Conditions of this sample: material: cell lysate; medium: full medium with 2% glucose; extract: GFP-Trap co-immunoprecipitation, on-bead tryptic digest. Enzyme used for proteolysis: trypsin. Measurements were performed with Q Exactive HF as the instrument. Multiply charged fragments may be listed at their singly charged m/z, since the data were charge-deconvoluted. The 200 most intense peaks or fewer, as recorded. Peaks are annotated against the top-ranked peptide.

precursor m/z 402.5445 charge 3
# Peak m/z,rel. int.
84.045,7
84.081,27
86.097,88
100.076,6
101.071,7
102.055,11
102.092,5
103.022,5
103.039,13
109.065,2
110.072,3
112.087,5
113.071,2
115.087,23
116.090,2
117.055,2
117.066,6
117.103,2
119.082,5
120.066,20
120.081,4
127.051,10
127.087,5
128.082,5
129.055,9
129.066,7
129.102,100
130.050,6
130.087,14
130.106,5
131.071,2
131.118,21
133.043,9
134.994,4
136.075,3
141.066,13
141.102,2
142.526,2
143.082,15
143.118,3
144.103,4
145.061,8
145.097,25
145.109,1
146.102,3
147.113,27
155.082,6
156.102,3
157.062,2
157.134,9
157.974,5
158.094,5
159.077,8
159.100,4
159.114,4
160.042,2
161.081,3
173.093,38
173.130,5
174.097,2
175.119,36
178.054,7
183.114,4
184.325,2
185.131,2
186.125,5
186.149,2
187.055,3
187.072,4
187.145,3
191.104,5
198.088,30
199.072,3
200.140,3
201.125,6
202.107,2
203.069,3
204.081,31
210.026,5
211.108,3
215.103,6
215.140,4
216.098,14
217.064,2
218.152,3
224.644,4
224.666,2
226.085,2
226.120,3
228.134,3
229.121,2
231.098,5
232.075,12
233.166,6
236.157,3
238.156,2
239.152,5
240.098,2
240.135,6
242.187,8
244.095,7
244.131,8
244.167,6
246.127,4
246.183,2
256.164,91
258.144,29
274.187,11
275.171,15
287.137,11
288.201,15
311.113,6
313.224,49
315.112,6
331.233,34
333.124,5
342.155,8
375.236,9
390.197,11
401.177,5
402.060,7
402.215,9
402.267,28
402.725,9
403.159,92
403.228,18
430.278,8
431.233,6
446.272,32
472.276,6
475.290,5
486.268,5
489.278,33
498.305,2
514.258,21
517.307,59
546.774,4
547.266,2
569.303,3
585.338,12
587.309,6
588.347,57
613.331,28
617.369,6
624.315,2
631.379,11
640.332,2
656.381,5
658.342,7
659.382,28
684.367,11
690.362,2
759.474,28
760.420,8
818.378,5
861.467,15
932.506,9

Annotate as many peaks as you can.
147.11 -> y1+ | 275.17 -> y2+ | 390.20 -> y3+ | 631.38 -> y5+ | 760.42 -> y6+ | 861.47 -> y7+ | 431.23 -> y7++ | 932.51 -> y8+ | 546.77 -> y9++ | 129.10 -> y1-H2O+ | 130.09 -> y1-NH3+ | 258.14 -> y2-NH3+ | 246.13 -> a2+ | 84.05 -> immonium E-H2O | 84.08 -> immonium K-NH3 | 86.10 -> immonium L/I | 101.07 -> immonium Q | 102.06 -> immonium E | 133.04 -> immonium C(cam) | 130.11 -> y1-H2O+ 13C

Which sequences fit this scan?
LC(+57.02)ATELKDQK (almost certain, 99%)